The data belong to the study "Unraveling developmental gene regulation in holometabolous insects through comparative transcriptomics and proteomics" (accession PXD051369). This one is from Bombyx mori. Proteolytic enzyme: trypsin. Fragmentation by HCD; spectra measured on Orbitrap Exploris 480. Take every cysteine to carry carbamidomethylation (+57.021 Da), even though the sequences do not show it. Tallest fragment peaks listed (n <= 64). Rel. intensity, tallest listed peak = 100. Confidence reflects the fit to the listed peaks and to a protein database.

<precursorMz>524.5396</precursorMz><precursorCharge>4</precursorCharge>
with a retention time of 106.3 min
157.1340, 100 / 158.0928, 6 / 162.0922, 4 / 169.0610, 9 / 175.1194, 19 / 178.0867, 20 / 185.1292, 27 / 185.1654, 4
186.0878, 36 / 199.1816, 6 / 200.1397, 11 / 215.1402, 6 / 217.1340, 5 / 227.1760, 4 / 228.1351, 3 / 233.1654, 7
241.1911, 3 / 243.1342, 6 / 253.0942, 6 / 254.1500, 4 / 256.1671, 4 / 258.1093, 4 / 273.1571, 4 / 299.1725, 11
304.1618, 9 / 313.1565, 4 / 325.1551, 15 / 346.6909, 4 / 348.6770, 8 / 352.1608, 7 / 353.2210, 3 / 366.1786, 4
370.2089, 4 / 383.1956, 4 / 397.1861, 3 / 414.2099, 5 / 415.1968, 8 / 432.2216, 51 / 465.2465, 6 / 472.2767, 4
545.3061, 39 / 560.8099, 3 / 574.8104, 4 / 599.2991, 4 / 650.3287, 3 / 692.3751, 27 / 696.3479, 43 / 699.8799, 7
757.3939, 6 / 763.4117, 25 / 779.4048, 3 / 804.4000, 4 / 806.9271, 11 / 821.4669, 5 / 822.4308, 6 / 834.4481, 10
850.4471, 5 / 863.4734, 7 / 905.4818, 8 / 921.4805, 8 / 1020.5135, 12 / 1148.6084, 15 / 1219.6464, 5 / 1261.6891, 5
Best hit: AIANIVDHLKDAAAFIQER, 99%
Modifications: none
Chemical formula: C93H151N27O28
Monoisotopic mass: 2094.1222 Da
Share of listed intensity explained: 71%
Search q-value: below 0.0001
Neutral mass: 2094.129 Da
Stretches of unproven order: A1-I2
Fragment assignments: 157.1340 -> a2 | 158.0928 -> y1-NH3 | 175.1194 -> y1 | 185.1292 -> b2 | 186.0878 -> AN internal | 200.1397 -> NI-CO internal | 228.1351 -> NI internal | 253.0942 -> DH internal | 256.1671 -> b3 | 258.1093 -> QE internal | 273.1571 -> y4²⁺ | 299.1725 -> IAN internal | 304.1618 -> y2 | 346.6909 -> y5²⁺ | 352.1608 -> VDH internal | 366.1786 -> DHL internal | 370.2089 -> b4 | 414.2099 -> y3-H2O | 415.1968 -> y3-NH3 | 432.2216 -> y3 | 465.2465 -> IVDH internal | 545.3061 -> y4 | 574.8104 -> y10²⁺ | 692.3751 -> y5 | 699.8799 -> y12²⁺ | 757.3939 -> y13²⁺ | 763.4117 -> y6 | 806.9271 -> y14²⁺ | 834.4481 -> b8 | 863.4734 -> y15²⁺ | 905.4818 -> y8 | 1020.5135 -> y9 | 1148.6084 -> y10 | 1261.6891 -> b12